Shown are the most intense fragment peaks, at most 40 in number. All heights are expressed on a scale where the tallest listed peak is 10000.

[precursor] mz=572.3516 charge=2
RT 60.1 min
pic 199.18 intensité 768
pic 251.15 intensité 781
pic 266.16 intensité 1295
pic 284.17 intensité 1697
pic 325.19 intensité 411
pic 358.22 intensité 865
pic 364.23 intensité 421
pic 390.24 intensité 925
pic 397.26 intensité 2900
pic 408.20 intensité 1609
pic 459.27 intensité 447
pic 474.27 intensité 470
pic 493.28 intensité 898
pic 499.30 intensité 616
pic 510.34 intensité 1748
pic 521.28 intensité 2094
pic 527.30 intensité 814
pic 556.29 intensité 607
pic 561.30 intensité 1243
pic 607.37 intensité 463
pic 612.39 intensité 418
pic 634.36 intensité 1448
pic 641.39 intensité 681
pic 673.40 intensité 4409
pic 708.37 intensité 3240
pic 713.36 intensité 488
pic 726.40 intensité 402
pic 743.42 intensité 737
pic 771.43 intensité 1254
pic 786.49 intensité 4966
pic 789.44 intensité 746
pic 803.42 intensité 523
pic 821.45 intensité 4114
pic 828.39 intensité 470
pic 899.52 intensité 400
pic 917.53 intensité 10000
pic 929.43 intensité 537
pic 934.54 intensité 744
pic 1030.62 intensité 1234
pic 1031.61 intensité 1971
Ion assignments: 284.17: y2 +HK, 397.26: y3 +L, 510.34: y4 +I, 673.40: y5 +Y, 786.49: y6 +L, 917.53: y7 +M, 459.27: y7++, 1030.62: y8 +I, 358.22: b3 +IIM, 634.36: b5 +LY, 499.30: b8++ +ILH, 266.16: y2-H2O, 199.18: a2, 251.15: internal LH, 364.23: internal ILH, 390.24: internal LYI, 408.20: internal MLY, 521.28: internal IMLY, 527.30: internal YILH
Possible identities:
1) IIMLYILHK	0.99
Modified residues: none
Calculated mass: 1142.6886 Da
Mass error: +0.1 ppm
Explained intensity: 65%
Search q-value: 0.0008

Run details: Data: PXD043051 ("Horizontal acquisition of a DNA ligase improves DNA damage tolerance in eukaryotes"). Taxonomy: Adineta vaga. The sample: material: whole animal soluble protein extract. The peptides result from digestion with trypsin. The mass spectrometer was timsTOF Pro.